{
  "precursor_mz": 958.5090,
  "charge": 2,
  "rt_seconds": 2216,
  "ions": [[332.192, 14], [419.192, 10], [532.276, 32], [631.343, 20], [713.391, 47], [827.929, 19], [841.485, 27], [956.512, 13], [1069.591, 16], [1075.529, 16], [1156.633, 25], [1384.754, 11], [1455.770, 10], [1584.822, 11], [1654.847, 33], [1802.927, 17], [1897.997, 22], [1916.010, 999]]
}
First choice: LFAEAVESIDKGPVEGVR (prob. 99%)
PTMs: none; Matched intensity: 94%; Organism: Caulobacter vibrioides; Residues the ladder does not order: F2-A3, G12-R18
Marked peaks: {"parent": 1916.010, "y7": 713.391, "b5": 532.276, "y8": 841.485, "y11": 1156.633, "b6": 631.343, "y17": 1802.927, "y10": 1069.591, "b10": 1075.529, "b3": 332.192, "y9": 956.512, "y15": 1584.822, "y13": 1384.754, "y14": 1455.770}

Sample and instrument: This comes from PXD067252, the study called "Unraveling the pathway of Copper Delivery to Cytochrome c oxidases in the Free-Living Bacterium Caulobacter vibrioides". Sample species: Caulobacter vibrioides NA1000. Sample conditions: strain: NA1000; material: whole cells. The peptides come from proteins digested with trypsin. MS/MS acquired on timsTOF Pro.